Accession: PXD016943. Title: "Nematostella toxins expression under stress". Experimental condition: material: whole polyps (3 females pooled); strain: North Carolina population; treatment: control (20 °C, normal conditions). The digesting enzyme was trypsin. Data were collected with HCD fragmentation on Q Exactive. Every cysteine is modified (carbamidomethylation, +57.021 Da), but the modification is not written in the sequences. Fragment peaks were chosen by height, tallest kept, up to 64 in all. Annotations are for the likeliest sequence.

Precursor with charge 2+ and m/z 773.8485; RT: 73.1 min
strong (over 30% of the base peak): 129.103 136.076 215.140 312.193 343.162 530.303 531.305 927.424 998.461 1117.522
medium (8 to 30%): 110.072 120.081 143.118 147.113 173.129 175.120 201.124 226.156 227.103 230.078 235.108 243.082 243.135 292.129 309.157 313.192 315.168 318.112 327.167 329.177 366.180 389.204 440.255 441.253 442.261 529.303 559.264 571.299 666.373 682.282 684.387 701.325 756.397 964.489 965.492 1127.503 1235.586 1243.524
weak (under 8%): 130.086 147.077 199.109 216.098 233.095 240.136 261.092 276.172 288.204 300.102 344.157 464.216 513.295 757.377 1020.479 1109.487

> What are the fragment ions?
136.076 (imm. Y); 927.424 (y(7)); 998.461 (y(8)); 1127.503 (y(9)); 292.129 (b(3)); 120.081 (imm. F); 175.120 (y(1)); 701.325 (y(5)); 464.216 (y(7)^2); 1109.487 (y(9)-H2O)

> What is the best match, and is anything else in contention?
AGYQEAPEYESFR [99%]

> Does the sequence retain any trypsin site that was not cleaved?
No missed cleavages.

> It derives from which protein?
Protein transport protein SEC23 (NEMVEDRAFT_v1g187740, A7SB00), residues 673 to 685.

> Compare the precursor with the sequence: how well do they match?
m/z calculated: 773.8441. Resulting error: +5.7 ppm.